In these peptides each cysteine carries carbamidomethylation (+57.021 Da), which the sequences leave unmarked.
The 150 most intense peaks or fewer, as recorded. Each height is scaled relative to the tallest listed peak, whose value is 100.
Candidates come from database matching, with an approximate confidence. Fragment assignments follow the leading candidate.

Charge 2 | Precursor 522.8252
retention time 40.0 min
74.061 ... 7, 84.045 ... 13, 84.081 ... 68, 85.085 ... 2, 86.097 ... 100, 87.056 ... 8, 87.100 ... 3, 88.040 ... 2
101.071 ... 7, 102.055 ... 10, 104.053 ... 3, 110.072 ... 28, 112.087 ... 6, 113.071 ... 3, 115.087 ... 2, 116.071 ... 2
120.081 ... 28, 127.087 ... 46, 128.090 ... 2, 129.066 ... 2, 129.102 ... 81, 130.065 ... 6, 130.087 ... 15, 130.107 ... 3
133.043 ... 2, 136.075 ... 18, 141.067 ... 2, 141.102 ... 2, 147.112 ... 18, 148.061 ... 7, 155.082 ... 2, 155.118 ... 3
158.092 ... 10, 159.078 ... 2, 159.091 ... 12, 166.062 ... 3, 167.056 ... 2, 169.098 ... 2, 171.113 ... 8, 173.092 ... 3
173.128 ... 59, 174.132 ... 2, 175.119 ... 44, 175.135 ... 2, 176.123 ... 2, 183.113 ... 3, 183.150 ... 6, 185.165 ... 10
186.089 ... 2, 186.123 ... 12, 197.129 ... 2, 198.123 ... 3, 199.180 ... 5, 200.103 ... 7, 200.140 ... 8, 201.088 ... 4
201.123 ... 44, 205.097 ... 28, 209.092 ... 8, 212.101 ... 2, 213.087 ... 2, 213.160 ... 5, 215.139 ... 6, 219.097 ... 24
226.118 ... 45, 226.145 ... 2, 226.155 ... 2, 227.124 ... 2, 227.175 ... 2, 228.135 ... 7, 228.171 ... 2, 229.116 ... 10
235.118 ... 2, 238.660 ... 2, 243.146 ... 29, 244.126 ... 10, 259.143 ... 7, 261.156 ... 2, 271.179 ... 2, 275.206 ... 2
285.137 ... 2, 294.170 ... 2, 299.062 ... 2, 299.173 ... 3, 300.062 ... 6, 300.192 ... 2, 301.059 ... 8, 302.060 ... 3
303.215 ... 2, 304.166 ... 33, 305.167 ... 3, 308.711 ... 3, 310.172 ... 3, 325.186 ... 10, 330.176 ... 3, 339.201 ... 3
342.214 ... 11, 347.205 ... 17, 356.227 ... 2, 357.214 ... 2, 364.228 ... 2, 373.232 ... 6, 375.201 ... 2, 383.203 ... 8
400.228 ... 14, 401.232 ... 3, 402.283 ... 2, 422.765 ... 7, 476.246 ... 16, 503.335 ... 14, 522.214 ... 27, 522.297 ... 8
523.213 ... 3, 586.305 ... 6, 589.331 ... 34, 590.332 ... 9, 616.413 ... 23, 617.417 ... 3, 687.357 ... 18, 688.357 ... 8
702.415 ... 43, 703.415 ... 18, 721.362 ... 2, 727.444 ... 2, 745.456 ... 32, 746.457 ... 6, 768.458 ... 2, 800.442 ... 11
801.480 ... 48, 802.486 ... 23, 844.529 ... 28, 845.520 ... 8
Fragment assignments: 175.12 is y1 | 303.22 is y2 | 402.28 is y3 | 503.34 is y4 | 616.41 is y5 | 308.71 is y5 2+ | 745.46 is y6 | 373.23 is y6 2+ | 844.53 is y7 | 422.77 is y7 2+ | 201.12 is b2 | 300.19 is b3 | 158.09 is y1-NH3 | 727.44 is y6-H2O | 364.23 is y6-H2O 2+ | 183.11 is b2-H2O | 173.13 is a2 | 74.06 is imm. T | 84.05 is imm. E-H2O | 84.08 is imm. K-NH3 | 86.10 is imm. L/I | 102.06 is imm. E | 112.09 is imm. R-NH3 | 85.09 is imm. K-NH3 isotope | 87.10 is imm. L/I isotope | 174.13 is a2 isotope | 176.12 is y1 isotope | 617.42 is y5 isotope | 746.46 is y6 isotope
Peptide matches:
1. SLVELTVKR (0.99)
Mass error: +1.9 ppm
Share of listed intensity explained: 33%
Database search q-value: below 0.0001
Order not fixed by the main ion series: S1-L2

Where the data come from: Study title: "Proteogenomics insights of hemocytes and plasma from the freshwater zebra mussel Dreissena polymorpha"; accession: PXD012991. Taxonomy: Dreissena polymorpha. Proteins were subjected to digestion with trypsin. The spectra were recorded on Q Exactive.